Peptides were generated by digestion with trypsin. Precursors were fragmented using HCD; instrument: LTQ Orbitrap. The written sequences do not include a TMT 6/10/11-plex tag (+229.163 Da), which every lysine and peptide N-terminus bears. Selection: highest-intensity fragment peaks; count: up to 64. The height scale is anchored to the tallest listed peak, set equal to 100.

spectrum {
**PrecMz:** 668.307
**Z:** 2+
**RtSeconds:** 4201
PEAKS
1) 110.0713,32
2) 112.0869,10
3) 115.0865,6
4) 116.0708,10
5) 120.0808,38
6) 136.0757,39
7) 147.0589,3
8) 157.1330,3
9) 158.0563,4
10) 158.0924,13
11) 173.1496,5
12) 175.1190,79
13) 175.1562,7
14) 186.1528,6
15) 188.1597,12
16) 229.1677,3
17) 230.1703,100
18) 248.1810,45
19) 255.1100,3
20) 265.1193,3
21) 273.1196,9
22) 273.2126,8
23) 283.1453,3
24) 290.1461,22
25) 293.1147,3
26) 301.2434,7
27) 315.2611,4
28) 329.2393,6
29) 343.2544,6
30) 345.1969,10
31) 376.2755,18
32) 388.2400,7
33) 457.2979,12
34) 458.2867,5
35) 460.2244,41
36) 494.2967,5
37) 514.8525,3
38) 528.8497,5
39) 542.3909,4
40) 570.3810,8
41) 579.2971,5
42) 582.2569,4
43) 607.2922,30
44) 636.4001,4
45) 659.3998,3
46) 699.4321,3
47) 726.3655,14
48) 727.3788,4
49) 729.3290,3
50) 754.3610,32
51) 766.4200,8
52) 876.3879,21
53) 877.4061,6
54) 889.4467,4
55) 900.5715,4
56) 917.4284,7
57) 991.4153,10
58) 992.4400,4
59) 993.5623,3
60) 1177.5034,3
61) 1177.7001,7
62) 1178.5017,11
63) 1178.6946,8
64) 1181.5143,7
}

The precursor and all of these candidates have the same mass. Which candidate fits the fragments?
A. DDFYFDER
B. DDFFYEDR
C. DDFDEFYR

B, which is DDFFYEDR. In terms of matched b and y ions, the counts are 8 for A, 10 for B and 7 for C.

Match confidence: 99%
Assignments: 112.0869 (immonium R-NH3) | 120.0808 (immonium F) | 136.0757 (immonium Y) | 158.0924 (y1-NH3) | 175.1190 (y1) | 230.1703 (cleaved tag) | 265.1193 (internal-YE-CO) | 273.1196 (y2-NH3) | 290.1461 (y2) | 293.1147 (internal-YE) | 345.1969 (b1) | 460.2244 (b2) | 579.2971 (a3) | 582.2569 (y4) | 607.2922 (b3) | 726.3655 (a4) | 754.3610 (b4) | 876.3879 (y6) | 917.4284 (b5) | 991.4153 (y7)